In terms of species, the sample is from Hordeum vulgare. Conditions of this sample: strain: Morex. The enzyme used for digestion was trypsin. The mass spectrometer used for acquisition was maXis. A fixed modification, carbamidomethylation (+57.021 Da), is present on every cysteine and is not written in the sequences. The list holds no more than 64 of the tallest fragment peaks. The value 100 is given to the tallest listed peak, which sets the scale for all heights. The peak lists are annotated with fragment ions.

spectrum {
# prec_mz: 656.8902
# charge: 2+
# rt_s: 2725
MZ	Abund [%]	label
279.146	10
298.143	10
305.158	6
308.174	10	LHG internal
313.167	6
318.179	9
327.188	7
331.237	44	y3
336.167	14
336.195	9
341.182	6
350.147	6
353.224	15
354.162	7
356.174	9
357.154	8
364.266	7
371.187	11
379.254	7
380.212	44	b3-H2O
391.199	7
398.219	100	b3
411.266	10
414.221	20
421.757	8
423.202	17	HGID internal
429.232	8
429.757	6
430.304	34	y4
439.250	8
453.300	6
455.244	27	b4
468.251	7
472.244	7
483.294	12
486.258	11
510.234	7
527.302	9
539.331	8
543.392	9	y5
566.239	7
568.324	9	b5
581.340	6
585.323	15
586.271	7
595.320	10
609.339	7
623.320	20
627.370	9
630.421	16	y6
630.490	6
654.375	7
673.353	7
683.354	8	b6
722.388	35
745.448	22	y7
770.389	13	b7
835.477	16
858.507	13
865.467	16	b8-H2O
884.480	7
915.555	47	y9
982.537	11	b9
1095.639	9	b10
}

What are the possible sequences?
#1 FLHGIDSLVIAK (confidence 0.99)

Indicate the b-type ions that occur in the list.
b3, b4, b5, b6, b7, b9 and b10.

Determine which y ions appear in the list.
y3, y4, y5, y6, y7 and y9.

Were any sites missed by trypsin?
No, none.

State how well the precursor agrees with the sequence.
Using the theoretical m/z of 656.8848, one obtains an error of +8.2 ppm.